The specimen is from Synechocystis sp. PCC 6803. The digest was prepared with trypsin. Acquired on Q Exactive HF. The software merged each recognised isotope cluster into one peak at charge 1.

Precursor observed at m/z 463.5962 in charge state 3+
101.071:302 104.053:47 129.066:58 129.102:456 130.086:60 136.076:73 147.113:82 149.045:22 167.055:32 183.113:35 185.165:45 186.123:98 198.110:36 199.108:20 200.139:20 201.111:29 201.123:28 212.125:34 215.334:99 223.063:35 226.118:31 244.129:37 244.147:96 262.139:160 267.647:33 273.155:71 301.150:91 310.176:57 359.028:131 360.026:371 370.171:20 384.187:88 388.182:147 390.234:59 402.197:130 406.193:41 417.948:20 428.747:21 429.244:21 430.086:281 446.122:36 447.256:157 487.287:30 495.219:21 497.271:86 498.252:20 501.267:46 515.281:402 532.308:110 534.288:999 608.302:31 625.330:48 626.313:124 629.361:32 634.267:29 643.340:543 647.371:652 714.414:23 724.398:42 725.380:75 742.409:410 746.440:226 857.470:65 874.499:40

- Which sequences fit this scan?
  KGDTIQVISGKDK
Conf.: 0.99

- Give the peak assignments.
  101.071 immonium Q, 129.102 y_1-H2O, 130.086 y_1-NH3, 147.113 y_1, 183.113 int IS-H2O, 186.123 b_2, 201.123 int IS, 244.129 y_2-H2O, 262.139 y_2, 267.647 y_5 2+, 273.155 a_3, 301.150 b_3, 384.187 b_4-H2O, 388.182 int SGKD, 390.234 y_3, 402.197 b_4, 428.747 y_8-H2O 2+, 429.244 y_4-H2O, 447.256 y_4, 487.287 a_5, 497.271 b_5-H2O, 498.252 b_5-NH3, 515.281 b_5, 534.288 y_5, 625.330 b_6-H2O, 626.313 b_6-NH3, 629.361 y_6-H2O, 643.340 b_6, 647.371 y_6, 714.414 a_7, 724.398 b_7-H2O, 725.380 b_7-NH3, 742.409 b_7, 746.440 y_7, 857.470 y_8-NH3, 874.499 y_8

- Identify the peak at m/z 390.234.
  Assignment for m/z 390.234: y_3, i.e. the last 3 residues (KDK), charge 1+.

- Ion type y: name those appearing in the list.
  y1, y2, y3, y4, y5, y6, y7 and y8.

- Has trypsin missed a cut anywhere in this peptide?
  2 left uncut: after K1 and K11.

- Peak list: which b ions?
  b2, b3, b4, b5, b6 and b7.